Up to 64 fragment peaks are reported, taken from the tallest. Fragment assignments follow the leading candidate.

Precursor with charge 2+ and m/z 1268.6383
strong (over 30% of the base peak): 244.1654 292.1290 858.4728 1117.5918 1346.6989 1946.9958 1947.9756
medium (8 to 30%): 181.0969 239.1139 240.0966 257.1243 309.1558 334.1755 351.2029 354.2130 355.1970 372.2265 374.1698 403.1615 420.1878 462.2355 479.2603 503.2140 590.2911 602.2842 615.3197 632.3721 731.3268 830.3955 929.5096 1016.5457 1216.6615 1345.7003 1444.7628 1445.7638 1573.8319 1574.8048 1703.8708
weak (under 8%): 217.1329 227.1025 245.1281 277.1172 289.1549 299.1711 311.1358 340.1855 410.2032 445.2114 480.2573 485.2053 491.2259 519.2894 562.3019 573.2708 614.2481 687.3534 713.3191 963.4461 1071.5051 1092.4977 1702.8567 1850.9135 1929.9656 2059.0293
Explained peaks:
244.1654	y2
334.1755	b3
340.1855	internal-PEL
354.2130	y3-H2O
355.1970	y3-NH3
372.2265	y3
374.1698	internal-PFE
420.1878	internal-YQQ
445.2114	b4-NH3
462.2355	b4
503.2140	internal-PFEE
519.2894	y4
562.3019	a5
573.2708	b5-NH3
590.2911	b5
602.2842	internal-PFEEV
632.3721	y5
687.3534	b6
731.3268	internal-PFEEVE
858.4728	y7
929.5096	y8
963.4461	b8
1016.5457	y9
1092.4977	b9
1117.5918	y10
1216.6615	y11
1345.7003	y12
1346.6989	y12 M+1
1444.7628	y13
1445.7638	y13 M+1
1573.8319	y14
1702.8567	y15
1703.8708	y15 M+1
1929.9656	y17-NH3
1946.9958	y17
First choice: AVYQQPFEEVEVTSAPELFQPK
Est. probability: 99%
Mods: none | Share of listed intensity explained: 57% | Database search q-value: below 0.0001 | Observed mass: 2535.262 Da | Order not shown by the fragments: A1-Y3, P16-E17, P21-K22

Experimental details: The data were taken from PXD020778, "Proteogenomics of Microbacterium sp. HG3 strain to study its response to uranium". Sample origin: Microbacterium sp. Experimental condition: strain: HG3. Peptides were generated by digestion with trypsin. Instrument: Q Exactive HF.